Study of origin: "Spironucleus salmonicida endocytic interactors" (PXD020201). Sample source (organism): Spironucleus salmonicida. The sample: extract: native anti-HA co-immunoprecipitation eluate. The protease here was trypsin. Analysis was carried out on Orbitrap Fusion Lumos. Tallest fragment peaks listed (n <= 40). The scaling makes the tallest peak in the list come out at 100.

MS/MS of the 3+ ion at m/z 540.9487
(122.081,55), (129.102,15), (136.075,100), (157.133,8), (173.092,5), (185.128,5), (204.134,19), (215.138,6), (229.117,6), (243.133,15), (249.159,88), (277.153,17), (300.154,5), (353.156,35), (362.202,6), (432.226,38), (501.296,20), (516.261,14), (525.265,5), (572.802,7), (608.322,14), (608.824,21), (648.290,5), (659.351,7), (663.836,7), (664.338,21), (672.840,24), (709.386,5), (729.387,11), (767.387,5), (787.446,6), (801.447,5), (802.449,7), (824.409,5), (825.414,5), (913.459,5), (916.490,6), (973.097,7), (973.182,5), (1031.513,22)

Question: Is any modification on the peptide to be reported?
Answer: Nope.

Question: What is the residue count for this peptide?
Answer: The peptide is 14 residues long.

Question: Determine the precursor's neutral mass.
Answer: 1619.824 Da, calculated as (m/z − 1.00728) × 3.

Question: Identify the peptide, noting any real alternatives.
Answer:
#1 YLEAIDEKVQPMGK, 99%

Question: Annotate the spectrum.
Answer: 129.102 [y1-H2O], 136.075 [immonium Y], 157.133 [AI-CO internal], 185.128 [AI internal], 204.134 [y2], 215.138 [LE-CO internal], 229.117 [ID internal], 243.133 [LE internal], 249.159 [a2], 277.153 [b2], 300.154 [AID internal], 432.226 [y4], 516.261 [y9++], 572.802 [y10++], 608.322 [y11++], 659.351 [y6], 663.836 [y12-H2O++], 672.840 [y12++], 729.387 [y13++], 787.446 [y7], 916.490 [y8], 1031.513 [y9]

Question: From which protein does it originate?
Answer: Dynein heavy chain (SS50377_14661, V6LX80), residues 1317 to 1330.

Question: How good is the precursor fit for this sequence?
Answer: Calculated m/z 540.9482 implies an error of +0.8 ppm.